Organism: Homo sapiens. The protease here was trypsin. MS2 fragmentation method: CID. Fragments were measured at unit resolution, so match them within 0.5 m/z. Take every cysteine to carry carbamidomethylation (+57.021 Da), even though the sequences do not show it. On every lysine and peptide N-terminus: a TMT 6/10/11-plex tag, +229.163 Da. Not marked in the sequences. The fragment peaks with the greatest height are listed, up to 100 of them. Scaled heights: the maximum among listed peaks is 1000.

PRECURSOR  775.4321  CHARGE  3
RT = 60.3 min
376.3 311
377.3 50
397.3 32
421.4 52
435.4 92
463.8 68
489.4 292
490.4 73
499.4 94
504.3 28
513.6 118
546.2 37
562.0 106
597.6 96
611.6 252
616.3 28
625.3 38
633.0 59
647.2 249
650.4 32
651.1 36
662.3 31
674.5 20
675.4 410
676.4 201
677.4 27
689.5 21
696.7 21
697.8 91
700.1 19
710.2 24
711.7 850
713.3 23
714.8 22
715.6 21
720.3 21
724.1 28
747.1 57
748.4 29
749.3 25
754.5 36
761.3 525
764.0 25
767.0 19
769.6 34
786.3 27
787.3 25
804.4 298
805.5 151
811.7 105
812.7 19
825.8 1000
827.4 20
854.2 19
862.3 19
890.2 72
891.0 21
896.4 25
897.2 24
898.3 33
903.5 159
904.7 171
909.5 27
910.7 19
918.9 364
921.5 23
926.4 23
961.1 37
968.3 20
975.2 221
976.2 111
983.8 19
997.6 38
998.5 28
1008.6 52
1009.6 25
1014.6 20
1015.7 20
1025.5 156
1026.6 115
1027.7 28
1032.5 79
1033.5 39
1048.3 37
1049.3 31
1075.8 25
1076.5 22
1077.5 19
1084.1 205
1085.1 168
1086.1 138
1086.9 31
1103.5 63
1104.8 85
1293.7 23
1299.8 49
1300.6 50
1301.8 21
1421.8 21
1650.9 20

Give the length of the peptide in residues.
The peptide is 16 residues long.

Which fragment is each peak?
y1 (376.3) | y2 (489.4) | y3 (675.4) | y4 (804.4) | y5 (903.5) | y6 (1032.5) | y7 (1103.5) | y9 (1299.8) | y9^2 (650.4) | y14^2 (890.2) | y15^2 (968.3) | b2 (546.2) | b5^2 (435.4) | b6 (926.4) | b7 (1025.5) | b7^2 (513.6) | b8^2 (562.0) | b9^2 (611.6) | b10^2 (647.2) | b11 (1421.8) | b11^2 (711.7) | b12^2 (761.3) | b13^2 (825.8) | b14^2 (918.9) | b15^2 (975.2) | b3-H2O (625.3) | y1 iso1 (377.3) | y2 iso1 (490.4) | y3 iso1 (676.4) | y4 iso1 (805.5) | b7 iso1 (1026.6) | y6 iso1 (1033.5)

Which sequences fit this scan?
CRPPEGVPVAEVEWLK (near certain)

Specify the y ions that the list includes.
y1, y2, y3, y4, y5, y6, y7, y9, y14 and y15.